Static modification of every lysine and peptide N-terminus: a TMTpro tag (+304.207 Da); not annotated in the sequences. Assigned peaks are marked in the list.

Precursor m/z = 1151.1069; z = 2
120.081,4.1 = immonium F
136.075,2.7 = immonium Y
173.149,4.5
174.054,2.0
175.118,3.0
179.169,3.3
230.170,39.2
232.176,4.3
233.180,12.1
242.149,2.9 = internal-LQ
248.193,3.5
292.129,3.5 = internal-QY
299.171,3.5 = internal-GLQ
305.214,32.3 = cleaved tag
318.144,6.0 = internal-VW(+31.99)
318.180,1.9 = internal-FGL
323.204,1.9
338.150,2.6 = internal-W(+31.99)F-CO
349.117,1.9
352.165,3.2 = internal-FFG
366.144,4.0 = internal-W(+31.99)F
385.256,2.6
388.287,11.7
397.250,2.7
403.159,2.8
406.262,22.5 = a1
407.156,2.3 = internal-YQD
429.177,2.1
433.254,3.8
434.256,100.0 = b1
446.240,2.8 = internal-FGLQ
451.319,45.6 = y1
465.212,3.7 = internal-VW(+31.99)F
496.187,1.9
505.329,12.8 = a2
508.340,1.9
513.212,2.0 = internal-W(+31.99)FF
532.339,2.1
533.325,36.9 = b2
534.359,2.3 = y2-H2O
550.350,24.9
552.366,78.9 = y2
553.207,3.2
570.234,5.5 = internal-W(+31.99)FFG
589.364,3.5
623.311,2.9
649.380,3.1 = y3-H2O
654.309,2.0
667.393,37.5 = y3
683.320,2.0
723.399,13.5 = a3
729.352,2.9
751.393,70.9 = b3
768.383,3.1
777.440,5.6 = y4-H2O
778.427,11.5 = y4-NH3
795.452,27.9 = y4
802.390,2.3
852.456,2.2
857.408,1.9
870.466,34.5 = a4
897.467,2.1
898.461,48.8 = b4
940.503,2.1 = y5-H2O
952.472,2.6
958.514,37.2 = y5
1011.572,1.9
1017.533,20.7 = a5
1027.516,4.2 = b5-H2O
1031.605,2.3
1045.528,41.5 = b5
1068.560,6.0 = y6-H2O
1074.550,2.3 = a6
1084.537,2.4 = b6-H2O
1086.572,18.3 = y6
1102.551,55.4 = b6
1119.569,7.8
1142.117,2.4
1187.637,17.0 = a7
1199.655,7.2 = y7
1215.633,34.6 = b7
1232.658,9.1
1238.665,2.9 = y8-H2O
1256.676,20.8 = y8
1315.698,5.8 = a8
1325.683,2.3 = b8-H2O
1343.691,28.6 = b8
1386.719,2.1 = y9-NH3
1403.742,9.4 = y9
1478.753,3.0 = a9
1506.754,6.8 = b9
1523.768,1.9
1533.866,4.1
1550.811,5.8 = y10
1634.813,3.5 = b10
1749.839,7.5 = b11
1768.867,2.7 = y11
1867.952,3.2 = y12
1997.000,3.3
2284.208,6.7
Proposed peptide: EVW(+31.99)FFGLQYQDTK [highly likely, 90%]
Molecular formula: C96[13C]14H159N19[15N]4O30 | Explained intensity: 83% | Cleavages seen: 12 of 12 | Precursor neutral mass: 2300.199 Da | Residues whose order the peaks leave open: none

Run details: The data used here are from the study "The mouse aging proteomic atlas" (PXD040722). Sample source (organism): Mus musculus. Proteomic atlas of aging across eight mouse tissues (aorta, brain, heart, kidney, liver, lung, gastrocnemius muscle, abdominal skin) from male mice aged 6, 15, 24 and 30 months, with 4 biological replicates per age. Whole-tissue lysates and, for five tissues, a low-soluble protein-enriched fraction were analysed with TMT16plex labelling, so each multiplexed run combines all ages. Recorded for this sample: strain: C57BL/6J; genotype: wild type; mixed in run: ages 6, 15, 24 and 30 months. The proteins underwent trypsin digestion. Instrument of acquisition: Orbitrap Fusion Lumos.